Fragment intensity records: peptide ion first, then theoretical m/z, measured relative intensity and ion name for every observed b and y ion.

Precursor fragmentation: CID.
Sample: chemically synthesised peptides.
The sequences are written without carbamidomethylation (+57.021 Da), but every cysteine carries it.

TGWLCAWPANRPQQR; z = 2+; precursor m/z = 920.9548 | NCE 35
303.178	2	y2
345.156	19	b3
431.236	1	y3
435.239	1	y7++
458.240	9	b4
483.765	13	y8++
528.289	64	y4
576.805	14	y9++
612.323	15	y10++
618.270	5	b5
657.314	1	b11++
684.390	8	y5
689.308	15	b6
692.339	11	y11++
748.881	17	y12++
798.433	3	y6
841.920	11	y13++
869.470	4	y7
870.431	14	y14++
875.387	100	b7
966.523	31	y8
972.440	4	b8
1043.477	2	b9
1152.602	7	y9
1157.520	1	b10
1223.639	4	y10
1313.621	36	b11
1383.670	3	y11
1410.674	1	b12
1496.754	1	y12
1538.732	6	b13
1666.791	26	b14
1682.833	1	y13

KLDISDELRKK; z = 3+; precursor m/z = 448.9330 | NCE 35
138.108	1	y2++
147.113	4	y1
179.110	1	b3++
216.158	1	y3++
235.652	1	b4++
242.186	2	b2
272.700	13	y4++
275.208	1	y2
279.168	1	b5++
336.682	1	b6++
337.221	29	y5++
357.213	4	b3
394.735	2	y6++
431.309	8	y3
457.745	1	b8++
470.297	1	b4
494.793	18	y8++
535.796	3	b9++
544.393	8	y4
552.306	57	y9++
557.329	1	b5
599.843	47	b10++
608.848	100	y10++
672.356	14	b6
673.436	7	y5
788.462	1	y6
801.399	5	b7
875.495	2	y7
914.483	1	b8
988.579	1	y8
1070.584	2	b9
1103.605	1	y9

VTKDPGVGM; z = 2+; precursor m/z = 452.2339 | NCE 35
150.058	12	y1
201.123	29	b2
207.080	17	y2
271.153	1	b5++
299.663	1	b6++
306.148	2	y3
329.218	2	b3
349.198	1	b7++
352.176	2	y7++
402.700	6	y8++
460.222	6	y5
541.298	1	b5
575.249	6	y6
598.320	2	b6
697.388	32	b7
703.344	100	y7
754.409	9	b8
804.392	22	y8

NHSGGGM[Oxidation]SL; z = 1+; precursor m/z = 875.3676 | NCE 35
252.109	4	b2
339.141	10	b3
366.169	2	y3
396.163	11	b4
453.184	7	b5
480.212	1	y5
510.206	9	b6
537.234	19	y6
624.266	100	y7
657.241	52	b7
744.273	86	b8
761.325	41	y8

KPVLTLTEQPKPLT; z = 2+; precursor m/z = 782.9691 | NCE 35
226.155	6	b2
233.150	1	y2
325.223	5	b3
330.202	28	y3
377.247	1	b7++
438.307	14	b4
441.768	1	b8++
457.253	1	y8++
458.297	3	y4
505.798	1	b9++
539.355	7	b5
554.324	2	b10++
555.350	30	y5
564.319	3	y10++
618.372	6	b11++
620.861	1	y11++
652.439	25	b6
666.898	20	b12++
670.395	1	y12++
683.409	5	y6
718.922	10	y13++
723.440	62	b13++
753.487	16	b7
812.451	7	y7
882.529	33	b8
913.499	27	y8
1010.588	100	b9
1026.583	16	y9
1107.641	7	b10
1127.631	25	y10
1235.736	66	b11
1240.715	18	y11
1332.789	1	b12
1339.783	11	y12
1436.836	10	y13
1445.873	1	b13

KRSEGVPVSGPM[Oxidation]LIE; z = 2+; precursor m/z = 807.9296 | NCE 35
261.145	1	y2
285.203	1	b2
372.235	1	b3
374.229	1	y3
427.248	1	b8++
499.275	1	b10++
501.278	5	b4
521.264	1	y4
547.801	1	b11++
558.299	2	b5
618.317	4	y5
621.319	6	b12++
657.368	74	b6
675.338	4	y6
677.861	29	b13++
734.403	100	b14++
743.882	5	y14++
754.421	3	b7
762.370	10	y7
853.489	26	b8
861.439	1	y8
940.521	8	b9
958.491	50	y9
997.543	8	b10
1057.560	1	y10
1094.595	1	b11
1114.581	2	y11
1241.631	1	b12
1243.624	1	y12
1330.656	1	y13
1354.715	1	b13
1486.757	1	y14

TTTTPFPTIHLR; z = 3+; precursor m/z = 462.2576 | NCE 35
175.119	8	y1
203.103	11	b2
213.135	1	y3++
288.203	1	y2
304.150	1	b3
320.200	1	y5++
368.727	6	y6++
405.198	6	b4
425.262	2	y3
490.787	37	y8++
502.251	1	b5
538.346	2	y4
541.311	10	y9++
549.285	1	b10++
591.835	100	y10++
605.827	2	b11++
639.394	1	y5
642.359	3	y11++
736.446	3	y6
847.420	1	b8
883.515	1	y7
980.568	1	y8

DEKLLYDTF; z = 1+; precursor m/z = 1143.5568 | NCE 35
373.172	7	b3
486.256	38	b4
545.224	2	y4
599.340	63	b5
658.308	4	y5
762.403	100	b6
771.392	9	y6
877.430	87	b7
899.487	32	y7
978.478	84	b8
1028.530	67	y8

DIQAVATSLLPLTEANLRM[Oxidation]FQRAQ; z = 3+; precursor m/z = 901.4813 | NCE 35
325.174	1	y5++
357.177	4	b3
374.215	1	y3
428.214	10	b4
502.273	1	y4
527.282	12	b5
533.285	1	y8++
590.306	1	y9++
598.320	9	b6
625.825	1	y10++
649.342	1	y5
690.346	1	y11++
699.367	9	b7
740.870	1	y12++
786.399	6	b8
796.377	1	y6
797.412	1	y13++
845.938	84	y14++
902.480	1	y15++
952.478	1	y7
954.033	1	b18++
959.022	61	y16++
1002.538	43	y17++
1012.567	18	b10
1027.551	1	b19++
1053.062	58	y18++
1065.562	1	y8
1088.581	100	y19++
1109.620	1	b11
1138.115	23	y20++
1165.115	5	b21++
1173.634	17	y21++
1179.605	1	y9
1222.704	1	b12
1237.663	5	y22++
1243.165	1	b22++
1250.642	1	y10
1278.684	1	b23++
1294.205	1	y23++
1323.752	1	b13
1379.685	1	y11
1452.794	1	b14
1480.733	1	y12
1593.817	1	y13
1637.875	1	b16

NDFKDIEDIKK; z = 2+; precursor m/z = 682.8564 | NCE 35
230.077	4	b2
275.208	6	y2
367.179	1	b6++
373.226	2	y6++
377.146	17	b3
388.292	22	y3
489.214	2	b8++
494.787	3	y8++
503.319	13	y4
505.241	3	b4
568.322	100	y9++
609.804	1	b10++
620.267	16	b5
625.835	13	y10++
632.361	12	y5
733.352	9	b6
745.445	20	y6
860.472	49	y7
862.394	12	b7
977.421	35	b8
988.567	23	y8
1090.505	27	b9
1135.636	6	y9
1218.600	14	b10
1250.663	1	y10

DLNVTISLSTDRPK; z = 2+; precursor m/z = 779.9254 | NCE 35
229.118	2	b2
244.166	4	y2
343.161	17	b3
400.267	23	y3
408.732	2	y7++
442.230	10	b4
452.248	2	y8++
515.294	7	y4
543.277	13	b5
559.314	9	y10++
608.848	7	y11++
616.341	21	y5
656.361	13	b6
658.346	7	b12++
665.870	94	y12++
703.373	47	y6
722.412	46	y13++
743.393	10	b7
816.457	20	y7
856.477	2	b8
903.489	100	y8
943.509	8	b9
1016.573	42	y9
1044.557	2	b10
1117.621	76	y10
1159.584	6	b11
1216.690	8	y11
1315.685	19	b12
1330.733	9	y12
1412.738	7	b13
1443.817	1	y13

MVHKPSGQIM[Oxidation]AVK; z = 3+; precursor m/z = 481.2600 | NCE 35
147.113	2	y1
159.113	1	y3++
231.116	11	b2
246.181	1	y2
289.173	1	y5++
297.165	1	b5++
317.218	2	y3
340.681	1	b6++
353.202	1	y6++
368.175	7	b3
369.192	2	b7++
425.229	2	y8++
433.221	6	b8++
464.254	17	y4
473.755	6	y9++
489.763	2	b9++
496.270	2	b4
537.802	18	y10++
563.281	4	b10++
577.338	6	y5
593.323	1	b5
598.799	8	b11++
606.332	100	y11++
648.334	12	b12++
655.866	33	y12++
680.355	1	b6
705.396	1	y6
737.376	1	b7
762.418	1	y7
849.450	1	y8
865.435	4	b8
946.503	28	y9
978.519	1	b9
1074.598	1	y10
1125.554	1	b10

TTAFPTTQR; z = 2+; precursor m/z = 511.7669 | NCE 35
175.119	3	y1
203.103	9	b2
274.140	9	b3
301.666	8	y5++
303.178	1	y2
375.201	4	y6++
404.225	2	y3
410.719	9	y7++
421.208	35	b4
461.243	2	y8++
505.273	2	y4
518.261	1	b5
602.326	100	y5
619.309	1	b6
720.356	1	b7
749.394	27	y6
820.431	30	y7
848.415	1	b8
921.479	1	y8

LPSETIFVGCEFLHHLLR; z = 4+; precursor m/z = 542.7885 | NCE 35
175.119	1	y1
180.120	1	y4+++
201.147	1	y3++
211.144	1	b2
225.806	1	y5+++
263.501	1	y6+++
288.203	1	y2
298.176	1	b3
312.524	1	y7+++
338.206	1	y5++
355.538	1	y8+++
394.748	4	y6++
401.287	1	y3
408.882	3	y9+++
427.219	1	b4
427.889	13	y10+++
460.912	17	y11+++
468.282	4	y7++
509.934	8	y12+++
528.266	11	b5
532.804	4	y8++
538.346	1	y4
581.312	2	y14+++
612.819	17	y9++
624.326	2	y15+++
627.650	1	b16+++
641.330	100	y10++
641.350	100	b6
653.337	13	y16+++
665.345	1	b17+++
675.405	2	y5
685.688	30	y17+++
690.864	32	y11++
764.398	19	y12++
788.419	18	b7
788.489	18	y6
820.940	1	y13++
871.464	3	y14++
884.430	1	b15++
887.487	2	b8
935.557	1	y7
935.985	1	y15++
944.509	1	b9
979.501	1	y16++
1064.600	1	y8
1104.539	1	b10
1233.582	1	b11